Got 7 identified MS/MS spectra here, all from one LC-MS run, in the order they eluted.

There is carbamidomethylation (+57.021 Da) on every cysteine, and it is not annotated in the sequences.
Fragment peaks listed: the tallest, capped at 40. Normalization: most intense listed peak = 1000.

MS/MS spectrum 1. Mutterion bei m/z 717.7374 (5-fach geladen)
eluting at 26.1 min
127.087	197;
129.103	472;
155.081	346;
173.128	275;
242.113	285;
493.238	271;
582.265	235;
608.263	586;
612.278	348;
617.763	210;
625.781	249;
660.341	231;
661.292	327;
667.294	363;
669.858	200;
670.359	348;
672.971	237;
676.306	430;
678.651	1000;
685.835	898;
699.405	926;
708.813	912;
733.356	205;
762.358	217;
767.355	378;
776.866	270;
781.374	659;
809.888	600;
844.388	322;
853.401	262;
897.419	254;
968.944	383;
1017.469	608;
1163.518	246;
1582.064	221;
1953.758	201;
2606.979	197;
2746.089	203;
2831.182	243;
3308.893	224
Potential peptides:
#1 LSGSGTHSHGNQSTTVPGSSSGPLQNHQHVDSSSGR 90%
Ions assigned: {"678.651": "y20+++", "781.374": "y14++", "1017.469": "y20++", "809.888": "y15++", "608.263": "y6+", "676.306": "b14++", "968.944": "y19++", "767.355": "b16-H2O++", "667.294": "b14-H2O++", "612.278": "y11++", "155.081": "PG internal", "844.388": "y8+", "242.113": "PGS internal", "173.128": "a2+", "493.238": "y5+", "853.401": "b18++", "625.781": "b13++", "1163.518": "b12+", "582.265": "b12++", "127.087": "PG-CO internal"}

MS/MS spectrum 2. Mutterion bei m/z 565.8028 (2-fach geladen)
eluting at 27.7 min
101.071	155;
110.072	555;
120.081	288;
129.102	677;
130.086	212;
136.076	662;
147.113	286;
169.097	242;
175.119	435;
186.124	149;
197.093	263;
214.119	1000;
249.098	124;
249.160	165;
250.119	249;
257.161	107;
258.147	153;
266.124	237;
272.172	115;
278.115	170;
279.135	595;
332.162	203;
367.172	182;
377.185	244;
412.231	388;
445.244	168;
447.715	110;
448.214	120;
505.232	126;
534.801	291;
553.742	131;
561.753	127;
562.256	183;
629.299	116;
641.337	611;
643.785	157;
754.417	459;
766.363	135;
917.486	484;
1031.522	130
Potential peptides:
#1 VNYLTQHQK 99%
Ions assigned: {"214.119": "b2+", "129.102": "y1-H2O+", "136.076": "immonium Y", "641.337": "y5+", "110.072": "immonium H", "917.486": "y7+", "754.417": "y6+", "412.231": "y3+", "147.113": "y1+", "197.093": "b2-NH3+", "250.119": "NY-CO internal", "377.185": "b3+", "266.124": "QH internal", "130.086": "y1-NH3+", "367.172": "TQH internal", "278.115": "NY internal", "101.071": "immonium Q", "258.147": "y2-NH3+", "186.124": "a2+", "1031.522": "y8+", "257.161": "y2-H2O+"}

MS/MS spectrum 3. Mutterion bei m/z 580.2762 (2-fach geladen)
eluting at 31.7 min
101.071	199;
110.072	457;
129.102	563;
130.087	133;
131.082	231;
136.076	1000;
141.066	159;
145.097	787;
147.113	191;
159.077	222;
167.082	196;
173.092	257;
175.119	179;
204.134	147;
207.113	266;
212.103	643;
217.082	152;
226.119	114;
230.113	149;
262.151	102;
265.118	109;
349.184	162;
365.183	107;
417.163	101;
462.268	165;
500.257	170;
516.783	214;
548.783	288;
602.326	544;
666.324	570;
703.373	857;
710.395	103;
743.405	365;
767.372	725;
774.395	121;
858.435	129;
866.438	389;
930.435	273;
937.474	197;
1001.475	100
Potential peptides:
#1 ASAYTGM(+15.99)LSSR 99%
Ions assigned: {"136.076": "immonium Y", "703.373": "y7-CH4SO+", "767.372": "y7+", "212.103": "b3-H2O+", "666.324": "y6+", "602.326": "y6-CH4SO+", "866.438": "y8-CH4SO+", "930.435": "y8+", "131.082": "a2+", "159.077": "b2+", "937.474": "y9-CH4SO+", "175.119": "y1+", "462.268": "y4+", "349.184": "y3+", "141.066": "b2-H2O+", "230.113": "b3+", "262.151": "y2+", "1001.475": "y9+"}

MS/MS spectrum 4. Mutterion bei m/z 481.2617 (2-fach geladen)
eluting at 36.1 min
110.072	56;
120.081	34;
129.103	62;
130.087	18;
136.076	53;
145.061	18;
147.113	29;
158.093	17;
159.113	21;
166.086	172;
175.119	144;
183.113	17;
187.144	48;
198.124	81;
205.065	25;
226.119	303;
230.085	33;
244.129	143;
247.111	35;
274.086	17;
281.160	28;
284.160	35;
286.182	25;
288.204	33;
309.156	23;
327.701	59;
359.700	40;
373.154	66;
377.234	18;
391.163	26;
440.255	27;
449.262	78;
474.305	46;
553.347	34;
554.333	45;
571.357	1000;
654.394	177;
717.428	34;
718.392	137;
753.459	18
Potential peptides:
#1 GSVM(+15.99)PSVIR 99%
Ions assigned: {"571.357": "y5+", "226.119": "b3-H2O+", "654.394": "y6-CH4SO+", "175.119": "y1+", "244.129": "b3+", "718.392": "y6+", "449.262": "precursor-CH4SO++", "373.154": "b4-H2O+", "327.701": "y6-CH4SO++", "474.305": "y4+", "554.333": "y5-NH3+", "359.700": "y6++", "247.111": "VM(+15.99) internal", "284.160": "PSV internal", "553.347": "y5-H2O+", "288.204": "y2+", "391.163": "b4+", "286.182": "y5++", "145.061": "b2+", "753.459": "y7-CH4SO+", "158.093": "y1-NH3+"}

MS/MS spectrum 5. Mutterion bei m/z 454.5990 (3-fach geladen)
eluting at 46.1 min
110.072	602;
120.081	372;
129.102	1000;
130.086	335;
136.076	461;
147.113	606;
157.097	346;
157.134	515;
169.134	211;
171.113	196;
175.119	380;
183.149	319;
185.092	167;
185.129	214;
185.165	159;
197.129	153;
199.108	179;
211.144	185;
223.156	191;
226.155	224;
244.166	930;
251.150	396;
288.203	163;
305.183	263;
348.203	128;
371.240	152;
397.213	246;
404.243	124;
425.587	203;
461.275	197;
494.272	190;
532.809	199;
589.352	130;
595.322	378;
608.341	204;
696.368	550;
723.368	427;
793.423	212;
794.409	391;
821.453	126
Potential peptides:
#1 SPLHIKDDVLPK 90%
Ions assigned: {"129.102": "y1-H2O+", "244.166": "y2+", "147.113": "y1+", "110.072": "immonium H", "157.097": "a2+", "130.086": "y1-NH3+", "226.155": "y2-H2O+", "608.341": "b11++", "425.587": "y11+++", "532.809": "y9++", "494.272": "b9-H2O++", "185.092": "b2+", "589.352": "y10++", "348.203": "PLH internal"}
Probable co-eluting peptide: LADFGVSAK, charge 2, m/z 454.25; its peaks: b2+ 185.129, y3+ 305.183, y5+ 461.275, y7+ 723.368, y8+ 794.409

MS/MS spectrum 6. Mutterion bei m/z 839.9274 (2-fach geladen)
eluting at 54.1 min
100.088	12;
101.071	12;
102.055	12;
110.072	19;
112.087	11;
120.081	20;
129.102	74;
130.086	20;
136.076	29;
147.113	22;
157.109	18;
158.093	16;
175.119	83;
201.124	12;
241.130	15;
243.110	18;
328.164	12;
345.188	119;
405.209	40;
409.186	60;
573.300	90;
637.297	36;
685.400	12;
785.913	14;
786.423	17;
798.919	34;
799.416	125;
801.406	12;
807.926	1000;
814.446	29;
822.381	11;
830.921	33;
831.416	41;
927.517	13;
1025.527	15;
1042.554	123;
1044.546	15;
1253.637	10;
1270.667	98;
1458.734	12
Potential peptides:
#1 RTVQSLEIDLDSM(+15.99)R 90%
Ions assigned: {"807.926": "precursor-CH4SO++", "1042.554": "b9+", "345.188": "y3-CH4SO+", "1270.667": "b11+", "573.300": "y5-CH4SO+", "175.119": "y1+", "409.186": "y3+", "831.416": "precursor-NH3++", "637.297": "y5+", "830.921": "precursor-H2O++", "814.446": "b7+", "157.109": "y1-H2O+", "158.093": "y1-NH3+", "241.130": "b2-NH3+", "1025.527": "b9-NH3+", "927.517": "b8+", "102.055": "immonium E", "801.406": "y7-CH4SO+", "101.071": "immonium Q", "685.400": "b6+", "112.087": "immonium R-NH3", "1253.637": "b11-NH3+"}

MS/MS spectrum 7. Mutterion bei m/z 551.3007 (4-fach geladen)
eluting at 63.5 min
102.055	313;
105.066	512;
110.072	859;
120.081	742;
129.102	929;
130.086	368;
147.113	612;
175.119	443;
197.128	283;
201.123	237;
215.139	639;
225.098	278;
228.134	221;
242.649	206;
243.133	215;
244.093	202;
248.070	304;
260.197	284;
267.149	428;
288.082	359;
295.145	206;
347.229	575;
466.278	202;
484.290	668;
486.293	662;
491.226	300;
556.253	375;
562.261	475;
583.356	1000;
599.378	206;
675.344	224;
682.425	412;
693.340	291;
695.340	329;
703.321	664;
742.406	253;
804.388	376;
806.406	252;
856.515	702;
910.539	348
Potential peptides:
#1 ELEHALEKNEVDLVVHSLK 90%
Ions assigned: {"583.356": "y5+", "129.102": "y1-H2O+", "110.072": "immonium H", "484.290": "y4+", "215.139": "a2+", "147.113": "y1+", "347.229": "y3+", "562.261": "b5-H2O+", "682.425": "y6+", "804.388": "b7-H2O+", "130.086": "y1-NH3+", "910.539": "y8+", "695.340": "b12-H2O++", "102.055": "a1+", "491.226": "b4-H2O+", "260.197": "y2+", "225.098": "HS internal", "201.123": "SL internal", "675.344": "b6-H2O+", "243.133": "b2+", "242.649": "y4++", "244.093": "NE internal", "466.278": "y4-H2O+"}

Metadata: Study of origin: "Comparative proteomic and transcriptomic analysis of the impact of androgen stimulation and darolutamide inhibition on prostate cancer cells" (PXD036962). The specimen is from Homo sapiens. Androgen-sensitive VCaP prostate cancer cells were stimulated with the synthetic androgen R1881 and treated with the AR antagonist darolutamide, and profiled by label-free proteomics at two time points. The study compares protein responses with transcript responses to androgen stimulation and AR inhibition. The sample: strain: VCaP; material: prostate cancer cell line. Proteins were cut into peptides with trypsin. Tandem mass spectra were obtained on Q Exactive Plus by means of HCD fragmentation.